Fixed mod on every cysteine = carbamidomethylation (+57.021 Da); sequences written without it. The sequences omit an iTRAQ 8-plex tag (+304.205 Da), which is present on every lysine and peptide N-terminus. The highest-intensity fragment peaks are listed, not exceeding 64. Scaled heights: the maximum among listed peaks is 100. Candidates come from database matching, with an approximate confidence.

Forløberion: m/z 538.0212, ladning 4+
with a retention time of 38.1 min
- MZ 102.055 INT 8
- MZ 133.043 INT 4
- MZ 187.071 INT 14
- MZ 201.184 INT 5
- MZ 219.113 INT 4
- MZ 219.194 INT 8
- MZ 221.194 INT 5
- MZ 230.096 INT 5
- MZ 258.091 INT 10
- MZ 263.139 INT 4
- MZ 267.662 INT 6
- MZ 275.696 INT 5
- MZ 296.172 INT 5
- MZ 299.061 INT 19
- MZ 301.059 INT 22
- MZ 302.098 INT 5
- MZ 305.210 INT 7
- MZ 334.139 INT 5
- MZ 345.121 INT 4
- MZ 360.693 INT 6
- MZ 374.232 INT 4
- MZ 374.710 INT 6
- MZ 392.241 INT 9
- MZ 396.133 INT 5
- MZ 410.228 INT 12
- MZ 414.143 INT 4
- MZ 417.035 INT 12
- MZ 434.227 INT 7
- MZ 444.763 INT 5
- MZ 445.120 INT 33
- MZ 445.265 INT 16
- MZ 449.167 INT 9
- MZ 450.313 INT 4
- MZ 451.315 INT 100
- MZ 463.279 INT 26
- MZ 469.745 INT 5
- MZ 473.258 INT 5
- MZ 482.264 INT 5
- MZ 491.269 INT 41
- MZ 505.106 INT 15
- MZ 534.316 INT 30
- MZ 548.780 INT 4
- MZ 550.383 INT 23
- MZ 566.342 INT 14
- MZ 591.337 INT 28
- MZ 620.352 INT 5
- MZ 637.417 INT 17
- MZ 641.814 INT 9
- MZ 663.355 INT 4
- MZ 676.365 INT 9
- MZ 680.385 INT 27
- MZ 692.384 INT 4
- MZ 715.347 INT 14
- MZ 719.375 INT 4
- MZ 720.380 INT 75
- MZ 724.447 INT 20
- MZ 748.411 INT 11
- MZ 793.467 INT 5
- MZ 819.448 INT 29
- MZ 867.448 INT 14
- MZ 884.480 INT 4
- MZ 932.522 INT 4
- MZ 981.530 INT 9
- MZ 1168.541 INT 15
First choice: SAAGEFADDPCSSVK
ID confidence: confident, 99%
Modified residues: only the fixed ones
Molecular formula: C77[13C]14H145N23[15N]2O32S
Calculated mass: 2148.0619 Da
Error: -2.9 ppm
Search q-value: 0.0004
Neutral mass: 2148.056 Da
Peaks accounted for:
451.315  y1
550.383  y2
275.696  y2(2+)
637.417  y3
724.447  y4
884.480  y5
981.530  y6
491.269  y6(2+)
548.780  y7(2+)
641.814  y9(2+)
715.347  y10(2+)
392.241  b1
463.279  b2
534.316  b3
591.337  b4
720.380  b5
867.448  b6
1168.541  b9
434.227  y5-17(2+)
482.264  y6-18(2+)
445.265  b2-18
692.384  a5
187.071  GE internal
219.113  FA internal
230.096  PC-28 internal
258.091  PC internal
302.098  ADD internal
334.139  GEF internal
345.121  PCS internal
449.167  FADD internal
102.055  Imm-E
133.043  Imm-C(cam)
305.210  intact tag

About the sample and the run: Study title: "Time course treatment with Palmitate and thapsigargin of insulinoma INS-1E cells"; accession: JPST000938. This sample is of Rattus rattus origin. Conditions of this sample: material: INS-1E insulinoma cells; strain: INS-1E. The proteins were cleaved with trypsin. Acquisition details: instrument LTQ Orbitrap Velos, fragmentation HCD.